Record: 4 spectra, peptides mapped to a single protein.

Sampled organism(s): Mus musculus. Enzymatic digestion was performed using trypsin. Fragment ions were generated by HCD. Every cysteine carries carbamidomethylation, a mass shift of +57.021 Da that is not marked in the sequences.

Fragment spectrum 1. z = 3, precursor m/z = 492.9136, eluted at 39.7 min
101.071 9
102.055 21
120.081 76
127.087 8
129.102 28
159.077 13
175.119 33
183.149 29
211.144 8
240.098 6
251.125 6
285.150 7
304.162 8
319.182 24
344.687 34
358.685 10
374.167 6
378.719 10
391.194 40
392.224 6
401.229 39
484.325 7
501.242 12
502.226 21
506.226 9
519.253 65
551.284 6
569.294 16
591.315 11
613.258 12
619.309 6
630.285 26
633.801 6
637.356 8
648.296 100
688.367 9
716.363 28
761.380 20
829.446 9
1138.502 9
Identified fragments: 175.119: y1; 304.162: y2; 391.194: y3; 519.253: y4; 648.296: y5; 761.380: y6; 1138.502: y9; 633.801: y10++; 211.144: b2; 569.294: b5; 285.150: b5++; 716.363: b6; 358.685: b6++; 829.446: b7; 374.167: y3-NH3; 501.242: y4-H2O; 502.226: y4-NH3; 251.125: y4-H2O++; 630.285: y5-H2O; 551.284: b5-H2O; 183.149: a2; 688.367: a6; 506.226: KDDF internal; 101.071: immonium Q; 102.055: immonium E; 120.081: immonium F
Proposed sequence: PIKDDFLEQSER
Assignment confidence: 99%

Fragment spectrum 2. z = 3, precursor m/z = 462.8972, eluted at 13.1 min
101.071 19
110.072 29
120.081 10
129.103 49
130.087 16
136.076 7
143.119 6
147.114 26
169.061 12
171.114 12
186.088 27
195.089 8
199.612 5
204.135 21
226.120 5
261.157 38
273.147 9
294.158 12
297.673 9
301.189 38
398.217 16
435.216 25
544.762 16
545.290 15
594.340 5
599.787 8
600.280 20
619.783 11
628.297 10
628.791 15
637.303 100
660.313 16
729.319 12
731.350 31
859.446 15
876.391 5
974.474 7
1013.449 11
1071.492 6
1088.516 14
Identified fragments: 147.114: y1; 204.135: y2; 261.157: y3; 398.217: y4; 199.612: y4++; 545.290: y5; 273.147: y5++; 660.313: y6; 731.350: y7; 859.446: y8; 974.474: y9; 1088.516: y10; 544.762: y10++; 637.303: y12++; 171.114: b2; 129.103: y1-H2O; 130.087: y1-NH3; 1071.492: y10-NH3; 599.787: y11-H2O++; 600.280: y11-NH3++; 628.297: y12-H2O++; 628.791: y12-NH3++; 143.119: a2; 186.088: GQ internal; 195.089: HG internal; 101.071: immonium Q; 110.072: immonium H; 120.081: immonium F
Proposed sequence: IGQNDKADFHGGK
Assignment confidence: 99%

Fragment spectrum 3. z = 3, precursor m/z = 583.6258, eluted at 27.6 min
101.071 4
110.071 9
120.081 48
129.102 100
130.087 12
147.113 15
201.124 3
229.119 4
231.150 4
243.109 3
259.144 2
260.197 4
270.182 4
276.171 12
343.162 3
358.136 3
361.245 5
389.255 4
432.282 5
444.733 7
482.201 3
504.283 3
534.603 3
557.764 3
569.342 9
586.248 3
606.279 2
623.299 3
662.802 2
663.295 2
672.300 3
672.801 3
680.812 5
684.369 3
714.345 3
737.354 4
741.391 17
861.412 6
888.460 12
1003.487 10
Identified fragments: 147.113: y1; 260.197: y2; 361.245: y3; 432.282: y4; 569.342: y5; 684.369: y6; 741.391: y7; 888.460: y8; 444.733: y8++; 1003.487: y9; 623.299: y11++; 680.812: y12++; 737.354: y13++; 534.603: y14+++; 276.171: b2; 389.255: b3; 504.283: b4; 861.412: b7; 129.102: y1-H2O; 130.087: y1-NH3; 557.764: y10-NH3++; 672.300: y12-NH3++; 259.144: b2-NH3; 201.124: LD-CO internal; 229.119: LD internal; 243.109: NQ internal; 343.162: LDN internal; 358.136: DNQ internal; 101.071: immonium Q; 110.071: immonium H; 120.081: immonium F; 672.801: y12-NH3++ 13C
Proposed sequence: FKLDNQDFGDHATLK
Assignment confidence: 99%

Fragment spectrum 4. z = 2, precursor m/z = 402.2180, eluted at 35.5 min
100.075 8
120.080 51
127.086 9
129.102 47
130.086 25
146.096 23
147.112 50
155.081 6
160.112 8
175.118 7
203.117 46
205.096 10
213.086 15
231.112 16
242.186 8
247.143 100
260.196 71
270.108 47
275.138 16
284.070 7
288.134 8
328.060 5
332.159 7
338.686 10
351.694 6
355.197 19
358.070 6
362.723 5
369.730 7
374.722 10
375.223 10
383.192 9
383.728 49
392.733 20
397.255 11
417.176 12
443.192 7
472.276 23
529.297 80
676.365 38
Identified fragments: 147.112: y1; 260.196: y2; 375.223: y3; 472.276: y4; 529.297: y5; 676.365: y6; 338.686: y6++; 275.138: b2; 332.159: b3; 129.102: y1-H2O; 130.086: y1-NH3; 242.186: y2-H2O; 100.075: a1; 247.143: a2; 127.086: GP-CO internal; 155.081: GP internal; 205.096: FG internal; 213.086: PD internal; 270.108: GPD internal; 383.192: GPDL internal; 417.176: FGPD internal; 120.080: immonium F
Proposed sequence: [+26.0157]-TFGPDLK
Assignment confidence: 85%

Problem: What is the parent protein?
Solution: Alpha-2-antiplasmin (Serpinf2, Q61247).

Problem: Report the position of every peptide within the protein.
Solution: FKLDNQDFGDHATLK (50-64), PIKDDFLEQSER (173-184), IGQNDKADFHGGK (456-468), TFGPDLK (469-475).

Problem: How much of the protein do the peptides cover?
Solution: 47 out of 491 residues (10%).